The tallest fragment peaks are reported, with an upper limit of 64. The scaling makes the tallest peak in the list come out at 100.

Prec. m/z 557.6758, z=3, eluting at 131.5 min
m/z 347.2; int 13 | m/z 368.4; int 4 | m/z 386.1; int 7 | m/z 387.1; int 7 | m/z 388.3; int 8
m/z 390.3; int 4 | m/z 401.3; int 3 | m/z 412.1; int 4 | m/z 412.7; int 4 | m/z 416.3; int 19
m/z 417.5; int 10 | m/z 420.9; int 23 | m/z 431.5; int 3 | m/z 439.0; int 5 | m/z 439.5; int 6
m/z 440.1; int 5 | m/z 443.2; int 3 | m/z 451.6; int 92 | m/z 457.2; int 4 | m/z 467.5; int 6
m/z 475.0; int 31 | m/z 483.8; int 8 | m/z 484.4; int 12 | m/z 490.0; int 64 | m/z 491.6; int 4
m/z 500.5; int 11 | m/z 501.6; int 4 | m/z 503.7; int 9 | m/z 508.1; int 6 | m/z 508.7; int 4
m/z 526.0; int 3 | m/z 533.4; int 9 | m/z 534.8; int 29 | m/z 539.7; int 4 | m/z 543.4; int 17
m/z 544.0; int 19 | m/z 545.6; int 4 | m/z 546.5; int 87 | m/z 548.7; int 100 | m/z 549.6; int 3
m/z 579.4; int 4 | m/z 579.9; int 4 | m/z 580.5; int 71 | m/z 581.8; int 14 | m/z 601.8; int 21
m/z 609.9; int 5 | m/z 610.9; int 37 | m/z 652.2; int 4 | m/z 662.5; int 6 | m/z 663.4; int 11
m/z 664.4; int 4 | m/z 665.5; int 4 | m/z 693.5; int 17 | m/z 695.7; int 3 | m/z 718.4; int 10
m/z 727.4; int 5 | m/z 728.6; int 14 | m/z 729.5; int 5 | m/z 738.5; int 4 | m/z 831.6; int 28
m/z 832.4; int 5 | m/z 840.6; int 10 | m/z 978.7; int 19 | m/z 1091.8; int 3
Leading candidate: (+304.21)-IWNIFLEK(+304.21)
Confidence: high, 99%
Modifications: a TMTpro tag on the N-terminus and a TMTpro tag on K8; Theoretical neutral mass: 1670.0053 Da; Mass error: +0.2 ppm; Bonds covered: 6 of 7; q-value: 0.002; Protein match: Rho guanine nucleotide exchange factor 11 (Arhgef11, Q68FM7); Location: 404-411; Cleavage: one end was not made by the enzyme; Order taken from the database: I1-W2
Ion assignments: 580.5 is y2, 693.5 is y3, 347.2 is y3++, 840.6 is y4, 420.9 is y4++, 534.8 is y6++, 718.4 is b3, 831.6 is b4, 416.3 is b4++, 978.7 is b5, 490.0 is b5++, 1091.8 is b6, 546.5 is b6++, 610.9 is b7++, 832.4 is b4 M+1

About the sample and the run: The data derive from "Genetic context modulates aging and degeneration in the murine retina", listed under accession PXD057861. The material is from Mus musculus. Sample details: material: retina; mixed conditions: nine mouse strains at 4, 12 and 18 months, both sexes, plus pooled carrier channel. Protein cleavage by trypsin. Fragmentation by CID; spectra measured on Orbitrap Eclipse. MS2 resolution: low (0.5 m/z tolerance).